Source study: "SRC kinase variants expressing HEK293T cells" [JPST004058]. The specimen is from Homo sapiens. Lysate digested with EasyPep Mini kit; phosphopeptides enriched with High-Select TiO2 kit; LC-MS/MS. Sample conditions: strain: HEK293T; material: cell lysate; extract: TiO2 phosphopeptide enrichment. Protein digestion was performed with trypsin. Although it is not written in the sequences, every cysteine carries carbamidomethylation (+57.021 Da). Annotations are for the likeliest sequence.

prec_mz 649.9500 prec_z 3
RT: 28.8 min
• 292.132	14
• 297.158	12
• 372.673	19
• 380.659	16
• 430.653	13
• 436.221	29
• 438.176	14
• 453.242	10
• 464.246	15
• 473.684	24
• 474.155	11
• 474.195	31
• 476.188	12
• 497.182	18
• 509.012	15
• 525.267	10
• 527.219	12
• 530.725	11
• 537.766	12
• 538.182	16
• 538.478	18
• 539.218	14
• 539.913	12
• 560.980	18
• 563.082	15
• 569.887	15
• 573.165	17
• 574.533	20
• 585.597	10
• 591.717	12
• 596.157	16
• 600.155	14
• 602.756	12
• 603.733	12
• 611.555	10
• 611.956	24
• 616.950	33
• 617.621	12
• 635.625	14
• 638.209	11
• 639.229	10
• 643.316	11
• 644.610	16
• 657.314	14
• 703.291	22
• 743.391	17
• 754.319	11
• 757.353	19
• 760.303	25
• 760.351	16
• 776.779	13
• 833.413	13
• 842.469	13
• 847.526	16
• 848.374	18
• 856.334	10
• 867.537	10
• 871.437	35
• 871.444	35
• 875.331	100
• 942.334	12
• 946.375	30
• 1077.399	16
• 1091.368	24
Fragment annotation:
703.291  y5
760.303  y6
380.659  y6++
875.331  y7
438.176  y7++
946.375  y8
473.684  y8++
1077.399  y9
603.733  y10++
643.316  b7
871.437  b9
436.221  b9++
297.158  internal-PGAA
Best hit: SKPGAAMVEMADGY(ph)AVDR (prob. 90%)
Mods: phosphorylation on Y14
Molecular formula: C78H127N22O30PS2
Monoisotopic mass: 1946.8267 Da
Intensity explained: 31%
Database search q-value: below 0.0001
From protein: Heterogeneous nuclear ribonucleoprotein L (HNRNPL, P14866)
Species: Homo sapiens
Neutral mass: 1946.828 Da
Stretches of unproven order: S1-M7, Y14-R18